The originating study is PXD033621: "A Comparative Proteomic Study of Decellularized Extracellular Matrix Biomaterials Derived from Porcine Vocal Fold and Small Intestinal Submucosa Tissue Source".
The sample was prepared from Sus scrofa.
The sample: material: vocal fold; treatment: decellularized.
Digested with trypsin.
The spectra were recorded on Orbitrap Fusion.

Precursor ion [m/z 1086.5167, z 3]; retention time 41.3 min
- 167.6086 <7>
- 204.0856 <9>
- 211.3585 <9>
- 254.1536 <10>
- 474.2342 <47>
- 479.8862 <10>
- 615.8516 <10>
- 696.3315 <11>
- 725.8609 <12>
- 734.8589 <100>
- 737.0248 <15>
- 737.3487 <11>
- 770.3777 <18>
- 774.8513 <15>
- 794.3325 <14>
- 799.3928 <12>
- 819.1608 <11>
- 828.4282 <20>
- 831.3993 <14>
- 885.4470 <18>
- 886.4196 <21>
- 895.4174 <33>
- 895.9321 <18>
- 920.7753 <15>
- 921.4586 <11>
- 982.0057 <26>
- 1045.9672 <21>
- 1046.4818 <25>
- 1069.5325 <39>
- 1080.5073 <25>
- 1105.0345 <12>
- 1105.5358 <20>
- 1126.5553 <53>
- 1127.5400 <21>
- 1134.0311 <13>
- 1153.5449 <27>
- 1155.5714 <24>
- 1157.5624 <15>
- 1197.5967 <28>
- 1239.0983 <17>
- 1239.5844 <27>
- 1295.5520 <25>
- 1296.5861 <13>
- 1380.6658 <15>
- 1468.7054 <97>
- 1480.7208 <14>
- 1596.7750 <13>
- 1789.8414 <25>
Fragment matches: y4 (474.2342), y8 (828.4282), y9 +G (885.4470), y11 +PS (1069.5325), y12 +G (1126.5553), y13 +A (1197.5967), y16 +P(ox)GT (1468.7054), y16^2 (734.8589), y17^2 +A (770.3777), y18 +G (1596.7750), y22^2 (982.0057), b14 (1295.5520), b17^2 +PGV (774.8513), b18^2 +L (831.3993), b20 +GA (1789.8414), b20^2 (895.4174), y16-H2O^2 (725.8609), b20-H2O^2 (886.4196), precursor-H2O^3 (1080.5073), internal PGV (254.1536)
Best match: GPSGP(ox)P(ox)GP(ox)DGNKGEPGVLGAP(ox)GTAGPSGPSGLP(ox)GER
Match confidence: very weak, 10%
Other possibilities: GP(ox)SGP(ox)P(ox)GPDGNKGEPGVLGAP(ox)GTAGPSGPSGLP(ox)GER (very weak, 10%); GP(ox)SGPP(ox)GP(ox)DGNKGEPGVLGAP(ox)GTAGPSGPSGLP(ox)GER (very weak, 10%)
Neutral mass: 3256.528 Da